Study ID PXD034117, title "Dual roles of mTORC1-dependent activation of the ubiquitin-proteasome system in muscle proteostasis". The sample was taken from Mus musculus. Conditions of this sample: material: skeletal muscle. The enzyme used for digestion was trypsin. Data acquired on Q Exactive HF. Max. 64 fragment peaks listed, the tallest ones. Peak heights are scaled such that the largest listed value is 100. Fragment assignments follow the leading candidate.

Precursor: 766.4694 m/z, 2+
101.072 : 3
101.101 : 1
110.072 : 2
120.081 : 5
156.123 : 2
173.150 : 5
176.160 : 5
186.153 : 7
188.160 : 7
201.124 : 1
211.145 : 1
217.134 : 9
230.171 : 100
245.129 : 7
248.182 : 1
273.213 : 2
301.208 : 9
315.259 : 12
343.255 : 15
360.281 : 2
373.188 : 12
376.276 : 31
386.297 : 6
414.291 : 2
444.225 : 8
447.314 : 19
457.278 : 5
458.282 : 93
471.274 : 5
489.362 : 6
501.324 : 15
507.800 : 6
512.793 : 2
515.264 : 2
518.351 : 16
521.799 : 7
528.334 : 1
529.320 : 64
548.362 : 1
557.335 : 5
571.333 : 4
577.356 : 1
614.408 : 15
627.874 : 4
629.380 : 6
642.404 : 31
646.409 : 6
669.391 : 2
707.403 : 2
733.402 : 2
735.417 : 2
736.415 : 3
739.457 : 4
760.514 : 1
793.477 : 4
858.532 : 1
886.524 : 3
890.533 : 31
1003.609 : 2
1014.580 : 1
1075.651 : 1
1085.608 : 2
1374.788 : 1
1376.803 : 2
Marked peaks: y1 (376.276); y2 (447.314); y3 (518.351); y4 (646.409); y5 (793.477); y6 (890.533); y7 (1003.609); b1 (343.255); b2 (458.282); b3 (529.320); b4 (642.404); b5 (739.457); b6 (886.524); b7 (1014.580); y4-17 (629.380); a1 (315.259); a3 (501.324); a4 (614.408); a6 (858.532); int. LP (211.145); int. PF-28 (217.134); int. PF (245.129); int. PFQ (373.188); int. PFQA (444.225); int. PFQAA (515.264); Imm-Q (101.072); Imm-F (120.081); intact tag (230.171)
Peptide call: (tmt)-LDALPFQAAK(tmt)
Match confidence: confident
Protein: Nebulin-related-anchoring protein (Nrap, Q80XB4)
Measured neutral mass: 1530.924 Da
Order taken from the database: none